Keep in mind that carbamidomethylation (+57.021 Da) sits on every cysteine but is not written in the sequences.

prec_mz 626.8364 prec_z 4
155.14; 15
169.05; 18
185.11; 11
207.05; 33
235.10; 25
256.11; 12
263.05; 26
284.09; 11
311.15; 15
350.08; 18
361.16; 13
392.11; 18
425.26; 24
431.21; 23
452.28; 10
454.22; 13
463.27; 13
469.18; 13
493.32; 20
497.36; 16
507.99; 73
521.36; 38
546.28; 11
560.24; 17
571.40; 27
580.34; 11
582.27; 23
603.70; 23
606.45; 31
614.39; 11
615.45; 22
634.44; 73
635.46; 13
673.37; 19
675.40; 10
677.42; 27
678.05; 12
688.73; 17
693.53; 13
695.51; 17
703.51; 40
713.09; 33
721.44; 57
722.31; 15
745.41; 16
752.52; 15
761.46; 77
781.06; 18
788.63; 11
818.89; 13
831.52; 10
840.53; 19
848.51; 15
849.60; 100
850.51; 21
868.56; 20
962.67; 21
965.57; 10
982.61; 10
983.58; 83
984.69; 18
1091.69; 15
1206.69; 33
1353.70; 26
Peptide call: GSR[Label:13C(6)15N(4)]PLLSFDPAFDELPHYALLK[Label:13C(6)15N(2)], probability 99%
Modifications: a heavy SILAC label on R3 and a heavy SILAC label on K22; Molecular formula: C105[13C]12H176N22[15N]6O32; Calculated monoisotopic mass: 2503.3230 Da; Error: -2.6 ppm; Bonds covered: 16 of 21; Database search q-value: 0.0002; Order not fixed by the main ion series: G1-R3, P4-L5, A19-L21
Annotated peaks: 155.14 [y1] | 452.28 [y4] | 615.45 [y5] | 752.52 [y6] | 849.60 [y7] | 425.26 [y7²⁺] | 962.67 [y8] | 1091.69 [y9] | 1206.69 [y10] | 1353.70 [y11] | 677.42 [y11²⁺] | 713.09 [y12²⁺] | 761.46 [y13²⁺] | 507.99 [y13³⁺] | 818.89 [y14²⁺] | 311.15 [b3] | 521.36 [b5] | 634.44 [b6] | 721.44 [b7] | 361.16 [b7²⁺] | 868.56 [b8] | 983.58 [b9] | 831.52 [y7-H2O] | 703.51 [b7-H2O] | 965.57 [b9-H2O] | 493.32 [a5] | 606.45 [a6] | 840.53 [a8] | 635.46 [b6+i] | 722.31 [b7+i] | 984.69 [b9+i]

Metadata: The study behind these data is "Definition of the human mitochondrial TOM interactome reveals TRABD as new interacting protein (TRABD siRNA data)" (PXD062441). Biological source: Homo sapiens. The sample: strain: HEK293 Flp-In T-REx; material: whole cell lysate; medium: SILAC DMEM high glucose with 10% dialyzed FBS; time: 72 h after siRNA transfection; silac mix: TRABD siRNA versus non-targeting siRNA. The proteins were cleaved with trypsin. Fragmentation by HCD; spectra measured on Orbitrap Ascend. Fragments were measured at unit resolution, so match them within 0.5 m/z.